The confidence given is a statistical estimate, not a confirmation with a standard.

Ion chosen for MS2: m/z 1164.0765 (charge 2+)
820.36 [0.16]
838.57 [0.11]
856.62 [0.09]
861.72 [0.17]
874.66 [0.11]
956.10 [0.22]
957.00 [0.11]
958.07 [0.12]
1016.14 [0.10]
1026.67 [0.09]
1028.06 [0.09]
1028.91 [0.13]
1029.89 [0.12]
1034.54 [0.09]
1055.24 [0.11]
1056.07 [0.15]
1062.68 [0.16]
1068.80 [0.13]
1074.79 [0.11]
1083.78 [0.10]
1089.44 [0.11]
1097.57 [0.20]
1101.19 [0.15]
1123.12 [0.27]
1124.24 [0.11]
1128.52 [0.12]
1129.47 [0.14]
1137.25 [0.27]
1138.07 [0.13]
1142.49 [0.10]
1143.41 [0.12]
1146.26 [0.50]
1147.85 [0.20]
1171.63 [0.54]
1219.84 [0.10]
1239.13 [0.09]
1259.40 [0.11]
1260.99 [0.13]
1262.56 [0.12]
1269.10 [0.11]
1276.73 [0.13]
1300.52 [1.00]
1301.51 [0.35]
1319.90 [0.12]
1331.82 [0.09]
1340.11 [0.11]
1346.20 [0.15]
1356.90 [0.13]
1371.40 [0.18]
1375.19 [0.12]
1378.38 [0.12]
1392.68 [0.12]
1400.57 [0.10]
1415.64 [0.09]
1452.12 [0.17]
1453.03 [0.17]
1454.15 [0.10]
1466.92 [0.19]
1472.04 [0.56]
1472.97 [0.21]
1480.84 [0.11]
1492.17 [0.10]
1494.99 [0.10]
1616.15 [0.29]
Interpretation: GFSVSAYGSPPSTVEPFLIDEK 90%
Molecular formula: C107H159N23O35 | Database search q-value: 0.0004 | Neutral mass: 2326.138 Da | Residues the ladder does not order: G1-Y7, G8-S9, P10-E15, P16-K22
Peaks accounted for: 838.57 b9-H2O, 856.62 b9, 861.72 y7, 1319.90 b14-H2O, 1466.92 b15, 1472.04 y13, 1472.97 y13 iso1, 1616.15 y15

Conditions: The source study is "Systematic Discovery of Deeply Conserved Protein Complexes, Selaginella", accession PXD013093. The sample comes from Selaginella moellendorffii. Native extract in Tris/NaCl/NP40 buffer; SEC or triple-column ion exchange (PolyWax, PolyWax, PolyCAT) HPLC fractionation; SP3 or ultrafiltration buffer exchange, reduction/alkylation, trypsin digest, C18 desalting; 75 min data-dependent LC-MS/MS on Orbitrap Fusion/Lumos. The protease here was trypsin. Analysis was carried out on Orbitrap Fusion Lumos. Expect fragment mass errors of up to 0.5 m/z.